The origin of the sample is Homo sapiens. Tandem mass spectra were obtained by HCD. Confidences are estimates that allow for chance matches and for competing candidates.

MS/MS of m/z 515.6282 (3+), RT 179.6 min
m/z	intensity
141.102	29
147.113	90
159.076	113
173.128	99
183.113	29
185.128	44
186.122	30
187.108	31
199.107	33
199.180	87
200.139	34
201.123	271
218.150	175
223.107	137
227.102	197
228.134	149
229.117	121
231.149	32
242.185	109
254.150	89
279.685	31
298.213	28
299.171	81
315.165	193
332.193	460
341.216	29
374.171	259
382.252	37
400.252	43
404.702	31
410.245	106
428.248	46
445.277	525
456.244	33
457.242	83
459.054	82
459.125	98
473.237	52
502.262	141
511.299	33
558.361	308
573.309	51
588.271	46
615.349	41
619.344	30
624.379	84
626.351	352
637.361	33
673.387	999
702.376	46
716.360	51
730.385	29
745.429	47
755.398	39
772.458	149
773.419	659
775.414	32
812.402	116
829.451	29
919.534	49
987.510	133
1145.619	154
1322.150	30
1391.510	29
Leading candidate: ASLKPEFVDIINAK, 0.99
Modified residues: none
Share of listed intensity explained: 79%
From protein: Triosephosphate isomerase (TPI1, P60174)
Protein positions: 235-248
Protein's organism: Homo sapiens
Measured neutral mass: 1543.863 Da
Fragment assignments: y1 147.11 | y2 218.15 | y3 332.19 | y4 445.28 | y5 558.36 | y5²⁺ 279.69 | y6 673.39 | y7 772.46 | y10 1145.62 | y10²⁺ 573.31 | y11²⁺ 637.36 | b2 159.08 | b4 400.25 | b6 626.35 | b7 773.42 | b9 987.51 | y2-H2O 200.14 | y2-NH3 201.12 | y3-NH3 315.17 | y4-NH3 428.25 | b3-H2O 254.15 | a7 745.43 | int PE-CO 199.11 | int PE 227.10 | int IN 228.13 | int DI 229.12 | int LK 242.19 | int INA 299.17 | int IIN 341.22 | int PEF 374.17 | int DIIN 456.24 | int PEFV 473.24 | int KPEF 502.26